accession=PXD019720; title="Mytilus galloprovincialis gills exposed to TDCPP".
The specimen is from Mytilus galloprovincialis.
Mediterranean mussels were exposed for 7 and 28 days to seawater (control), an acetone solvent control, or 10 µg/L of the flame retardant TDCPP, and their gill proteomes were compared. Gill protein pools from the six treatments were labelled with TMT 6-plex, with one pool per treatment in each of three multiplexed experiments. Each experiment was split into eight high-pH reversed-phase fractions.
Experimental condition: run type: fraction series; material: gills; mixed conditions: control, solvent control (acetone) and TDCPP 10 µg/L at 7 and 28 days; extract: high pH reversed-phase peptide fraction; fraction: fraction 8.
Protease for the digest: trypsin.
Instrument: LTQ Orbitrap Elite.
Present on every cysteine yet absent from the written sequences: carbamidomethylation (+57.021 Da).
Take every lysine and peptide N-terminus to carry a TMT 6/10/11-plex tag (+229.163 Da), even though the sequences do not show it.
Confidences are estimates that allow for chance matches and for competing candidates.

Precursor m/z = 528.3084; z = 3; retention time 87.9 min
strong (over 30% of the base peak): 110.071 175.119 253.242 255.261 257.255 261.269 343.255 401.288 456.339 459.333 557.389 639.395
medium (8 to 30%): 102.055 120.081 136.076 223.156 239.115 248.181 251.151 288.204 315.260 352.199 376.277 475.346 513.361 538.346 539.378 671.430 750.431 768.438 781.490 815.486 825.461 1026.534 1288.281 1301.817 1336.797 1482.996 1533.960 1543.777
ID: IITNSGETHILR (0.99)
Modifications: only the fixed ones
Theoretical neutral mass: 1581.9041 Da
Precursor error: -0.5 ppm
Matched intensity: 52%
Bond coverage: 11 of 11
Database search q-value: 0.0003
Protein match: PH domain-containing protein (MGAL_10B061972, A0A8B6BZ80)
Location: 183-194
Order taken from the database: none
Peak assignments:
102.055,immonium E
110.071,immonium H
175.119,y(1)
223.156,internal HI-CO
239.115,internal TH
251.151,internal HI
288.204,y(2)
315.260,a(1)
343.255,b(1)
352.199,internal THI
401.288,y(3)
456.339,b(2)
538.346,y(4)
539.378,b(3)-H2O
557.389,b(3)
639.395,y(5)
671.430,b(4)
750.431,y(6)-H2O
768.438,y(6)
815.486,b(6)
825.461,y(7)
1026.534,y(9)